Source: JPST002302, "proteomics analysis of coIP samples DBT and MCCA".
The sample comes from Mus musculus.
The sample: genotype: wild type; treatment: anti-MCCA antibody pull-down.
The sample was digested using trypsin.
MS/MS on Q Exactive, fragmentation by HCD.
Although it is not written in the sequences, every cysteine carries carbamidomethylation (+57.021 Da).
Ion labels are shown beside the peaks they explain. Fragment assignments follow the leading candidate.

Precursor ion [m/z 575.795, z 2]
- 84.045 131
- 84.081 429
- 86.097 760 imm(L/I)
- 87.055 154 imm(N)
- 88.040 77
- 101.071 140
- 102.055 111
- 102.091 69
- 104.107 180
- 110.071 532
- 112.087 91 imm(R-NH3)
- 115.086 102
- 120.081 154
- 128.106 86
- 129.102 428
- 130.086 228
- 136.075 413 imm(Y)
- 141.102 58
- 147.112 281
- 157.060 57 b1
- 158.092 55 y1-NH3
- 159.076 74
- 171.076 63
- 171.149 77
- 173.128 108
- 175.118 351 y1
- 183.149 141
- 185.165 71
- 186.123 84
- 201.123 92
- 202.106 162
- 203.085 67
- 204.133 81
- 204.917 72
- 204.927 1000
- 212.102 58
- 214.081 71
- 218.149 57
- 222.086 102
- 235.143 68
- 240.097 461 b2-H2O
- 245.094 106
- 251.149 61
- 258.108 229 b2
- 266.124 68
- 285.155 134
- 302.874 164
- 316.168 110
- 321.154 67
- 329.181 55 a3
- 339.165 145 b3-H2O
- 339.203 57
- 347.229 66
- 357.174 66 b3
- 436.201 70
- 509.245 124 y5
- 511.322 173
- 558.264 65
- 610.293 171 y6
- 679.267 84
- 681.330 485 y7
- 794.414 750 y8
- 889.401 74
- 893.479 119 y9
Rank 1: (ac)-NTVIATGGYGR, highly likely
PTMs: acetylation on the N-terminus; Formula: C49H79N15O17; Intensity explained: 40%; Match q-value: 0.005; Source protein: Succinate dehydrogenase [ubiquinone] flavoprotein subunit, mitochondrial (Sdha, Q8K2B3); Location: 251-261; Observed mass: 1149.575 Da; Order taken from the database: G7-G10